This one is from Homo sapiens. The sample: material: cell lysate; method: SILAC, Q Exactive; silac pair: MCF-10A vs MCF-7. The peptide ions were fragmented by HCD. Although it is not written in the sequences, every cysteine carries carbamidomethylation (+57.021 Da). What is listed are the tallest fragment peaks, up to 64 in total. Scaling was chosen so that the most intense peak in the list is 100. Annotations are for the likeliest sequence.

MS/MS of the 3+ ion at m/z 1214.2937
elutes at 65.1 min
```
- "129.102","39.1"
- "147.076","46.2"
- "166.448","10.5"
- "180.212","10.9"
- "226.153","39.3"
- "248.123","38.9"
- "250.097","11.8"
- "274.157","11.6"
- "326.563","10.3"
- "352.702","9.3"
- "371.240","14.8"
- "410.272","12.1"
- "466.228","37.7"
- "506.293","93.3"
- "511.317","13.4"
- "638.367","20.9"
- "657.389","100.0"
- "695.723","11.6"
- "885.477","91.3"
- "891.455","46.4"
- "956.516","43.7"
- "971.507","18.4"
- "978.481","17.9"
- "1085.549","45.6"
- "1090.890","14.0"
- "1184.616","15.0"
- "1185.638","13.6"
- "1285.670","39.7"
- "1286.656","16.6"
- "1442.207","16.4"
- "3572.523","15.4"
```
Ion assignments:
| m/z | ion |
|---|---|
| 147.08 | y1 +Q |
| 248.12 | y2 +T |
| 657.39 | y6 |
| 885.48 | y8 +PM |
| 956.52 | y9 +A |
| 1085.55 | y10 +E |
| 1184.62 | y11 +V |
| 1285.67 | y12 +T |
| 1286.66 | y25^2+ |
| 1442.21 | y28^2+ +VDP |
| 506.29 | b4 |
| 971.51 | b9 |
| 274.16 | b2-H2O |
| 226.15 | int. PK |
| 410.27 | int. PKLA |
| 466.23 | int. PPGVD |
| 511.32 | int. PKLAT |
| 638.37 | int. PMPKLA |
Best hit: KYTLPPGVDPTQVSSSLSPEGTLTVEAPMPKLATQ isolated at M+1 0.85; KYTLPPGVDPTQ[+0.9840]VSSSLSPEGTLTVEAPMPKLATQ 0.05
Explained intensity: 76%
Bonds covered: 12 of 34
Protein: Heat shock protein beta-1 (HSPB1, P04792)
Position in protein: 141-175
Precursor neutral mass: 3639.859 Da (M+1 peak)